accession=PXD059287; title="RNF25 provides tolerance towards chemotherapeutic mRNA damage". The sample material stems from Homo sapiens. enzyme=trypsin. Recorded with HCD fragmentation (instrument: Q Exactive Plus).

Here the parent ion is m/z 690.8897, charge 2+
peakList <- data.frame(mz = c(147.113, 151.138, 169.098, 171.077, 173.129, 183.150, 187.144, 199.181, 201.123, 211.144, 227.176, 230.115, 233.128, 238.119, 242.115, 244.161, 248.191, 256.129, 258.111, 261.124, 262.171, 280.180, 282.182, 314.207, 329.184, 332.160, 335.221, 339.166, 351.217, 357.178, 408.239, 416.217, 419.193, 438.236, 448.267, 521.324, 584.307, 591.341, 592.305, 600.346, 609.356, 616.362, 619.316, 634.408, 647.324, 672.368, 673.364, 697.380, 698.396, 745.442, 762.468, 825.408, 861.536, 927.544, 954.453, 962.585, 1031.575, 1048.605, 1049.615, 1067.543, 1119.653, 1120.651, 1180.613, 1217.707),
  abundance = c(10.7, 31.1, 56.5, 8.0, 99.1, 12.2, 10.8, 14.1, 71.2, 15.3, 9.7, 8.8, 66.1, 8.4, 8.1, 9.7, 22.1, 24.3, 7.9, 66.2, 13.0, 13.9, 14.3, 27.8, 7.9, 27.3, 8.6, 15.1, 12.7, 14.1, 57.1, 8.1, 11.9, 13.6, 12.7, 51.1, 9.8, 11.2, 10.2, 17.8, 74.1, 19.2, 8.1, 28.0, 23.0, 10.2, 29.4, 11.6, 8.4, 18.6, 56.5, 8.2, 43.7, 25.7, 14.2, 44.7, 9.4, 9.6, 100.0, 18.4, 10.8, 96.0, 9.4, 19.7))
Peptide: YPASTVQILGAEK(+4.03)
Chance of being right: 99%
Mods: a SILAC label on K13 | Formula: C62H97[2H]4N15O20 | Monoisotopic mass: 1379.7598 Da | Backbone bonds with an ion: 12 of 12 | Protein's organism: Homo sapiens | Measured neutral mass: 1379.765 Da | Order taken from the database: none
Matched peaks: 1049.615 (y10); 173.129 (internal TV-CO); 1120.651 (y11); 609.356 (y12++); 201.123 (internal TV); 261.124 (b2); 233.128 (a2); 408.239 (y4); 169.098 (internal PA); 762.468 (y7); 521.324 (y5); 962.585 (y9); 861.536 (y8); 151.138 (y1); 634.408 (y6); 332.160 (b3); 256.129 (internal PAS); 1217.707 (y12); 745.442 (y7-NH3); 600.346 (y12-H2O++); 357.178 (internal PAST); 199.181 (internal IL-CO); 280.180 (y2); 262.171 (y2-H2O); 351.217 (y3); 419.193 (b4); 584.307 (internal PASTVQ); 227.176 (internal IL); 238.119 (internal PAS-H2O); 416.217 (internal STVQ); 258.111 (internal GAE); 329.184 (internal TVQ)